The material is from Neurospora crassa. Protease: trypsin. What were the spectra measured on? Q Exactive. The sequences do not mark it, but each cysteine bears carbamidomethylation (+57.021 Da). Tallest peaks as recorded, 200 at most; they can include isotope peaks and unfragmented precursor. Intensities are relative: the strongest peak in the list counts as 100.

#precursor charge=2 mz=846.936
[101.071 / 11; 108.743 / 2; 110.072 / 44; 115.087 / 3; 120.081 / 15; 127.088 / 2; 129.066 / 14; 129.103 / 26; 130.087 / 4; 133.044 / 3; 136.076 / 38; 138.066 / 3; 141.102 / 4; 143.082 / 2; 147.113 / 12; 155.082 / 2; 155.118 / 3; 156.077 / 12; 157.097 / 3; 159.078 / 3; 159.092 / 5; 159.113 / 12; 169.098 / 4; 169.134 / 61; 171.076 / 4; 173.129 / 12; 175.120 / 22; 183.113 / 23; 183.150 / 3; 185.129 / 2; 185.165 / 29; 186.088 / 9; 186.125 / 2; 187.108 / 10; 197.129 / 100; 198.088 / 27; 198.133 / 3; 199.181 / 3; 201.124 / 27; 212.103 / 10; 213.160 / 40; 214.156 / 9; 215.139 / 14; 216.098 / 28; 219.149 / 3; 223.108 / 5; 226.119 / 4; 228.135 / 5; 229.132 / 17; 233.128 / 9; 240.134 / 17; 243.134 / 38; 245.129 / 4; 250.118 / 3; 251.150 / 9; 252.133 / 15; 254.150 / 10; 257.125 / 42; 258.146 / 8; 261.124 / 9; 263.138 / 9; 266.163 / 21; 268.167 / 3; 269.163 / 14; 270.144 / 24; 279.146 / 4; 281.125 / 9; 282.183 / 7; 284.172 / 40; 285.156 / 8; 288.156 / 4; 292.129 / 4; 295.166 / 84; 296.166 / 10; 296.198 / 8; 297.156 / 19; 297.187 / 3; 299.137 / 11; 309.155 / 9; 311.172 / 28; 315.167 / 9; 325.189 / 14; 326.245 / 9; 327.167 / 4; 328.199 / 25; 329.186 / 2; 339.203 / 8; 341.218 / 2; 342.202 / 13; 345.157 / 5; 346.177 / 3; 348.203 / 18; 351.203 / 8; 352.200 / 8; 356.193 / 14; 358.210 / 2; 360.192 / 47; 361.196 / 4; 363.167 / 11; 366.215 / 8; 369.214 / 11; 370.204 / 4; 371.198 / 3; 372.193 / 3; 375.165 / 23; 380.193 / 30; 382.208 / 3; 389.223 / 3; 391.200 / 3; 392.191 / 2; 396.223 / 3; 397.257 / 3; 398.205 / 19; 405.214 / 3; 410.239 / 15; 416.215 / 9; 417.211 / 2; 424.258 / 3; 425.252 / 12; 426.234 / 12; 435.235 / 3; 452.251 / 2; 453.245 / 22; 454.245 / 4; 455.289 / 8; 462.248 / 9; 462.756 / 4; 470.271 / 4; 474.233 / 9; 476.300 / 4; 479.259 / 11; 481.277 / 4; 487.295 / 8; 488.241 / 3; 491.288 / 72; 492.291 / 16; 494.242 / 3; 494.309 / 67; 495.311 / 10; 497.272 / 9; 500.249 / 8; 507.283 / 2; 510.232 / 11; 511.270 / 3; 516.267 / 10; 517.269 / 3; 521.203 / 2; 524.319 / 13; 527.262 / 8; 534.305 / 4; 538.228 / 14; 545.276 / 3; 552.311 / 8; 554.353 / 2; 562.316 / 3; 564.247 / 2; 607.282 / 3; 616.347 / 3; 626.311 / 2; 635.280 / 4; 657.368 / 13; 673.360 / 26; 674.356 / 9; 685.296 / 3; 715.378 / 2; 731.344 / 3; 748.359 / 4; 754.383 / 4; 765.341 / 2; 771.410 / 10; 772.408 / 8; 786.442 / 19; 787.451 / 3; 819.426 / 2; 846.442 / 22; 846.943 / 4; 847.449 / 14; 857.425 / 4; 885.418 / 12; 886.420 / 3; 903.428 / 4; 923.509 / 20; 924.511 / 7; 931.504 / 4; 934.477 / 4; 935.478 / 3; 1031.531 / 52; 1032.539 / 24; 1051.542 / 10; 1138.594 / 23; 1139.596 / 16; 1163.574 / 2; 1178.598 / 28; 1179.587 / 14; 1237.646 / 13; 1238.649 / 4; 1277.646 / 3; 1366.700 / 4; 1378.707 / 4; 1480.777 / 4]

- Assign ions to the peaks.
  y1 +K	147.11
y2 +H	284.17
y3 +I	397.26
y4 +P	494.31
y5 +Y	657.37
y6 +N	771.41
y7 +Y	934.48
y8 +P	1031.53
y8++	516.27
y9 +F	1178.60
y11 +TV	1378.71
b2 +GA	129.07
b3 +S	216.10
b4 +V	315.17
b5 +T	416.22
y1-H2O	129.10
y1-NH3	130.09
y2-H2O	266.16
y4-H2O	476.30
y6-NH3	754.38
b3-H2O	198.09
b4-H2O	297.16
b5-H2O	398.21
b6-H2O	497.27
a2	101.07
parent++	846.94
internal ASV-H2O	240.13
internal ASV	258.15
internal SVT-H2O	270.14
internal SVT	288.16
internal PIH	348.20
internal PYN	375.17
internal YPIH	511.27
internal PYNY	538.23
internal PYNYP	635.28
Imm-H	110.07
Imm-F	120.08
Imm-Y	136.08
y4 iso1	495.31
y6 iso1	772.41
y7 iso1	935.48
y8 iso1	1032.54

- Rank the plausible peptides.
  {"GASVTVFPYNYPIHK": 0.99}

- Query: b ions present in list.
  b2, b3, b4 and b5.

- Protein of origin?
  Carbamoyl phosphate synthase arginine-specific small chain (arg-2, P22572), residues 253 to 267.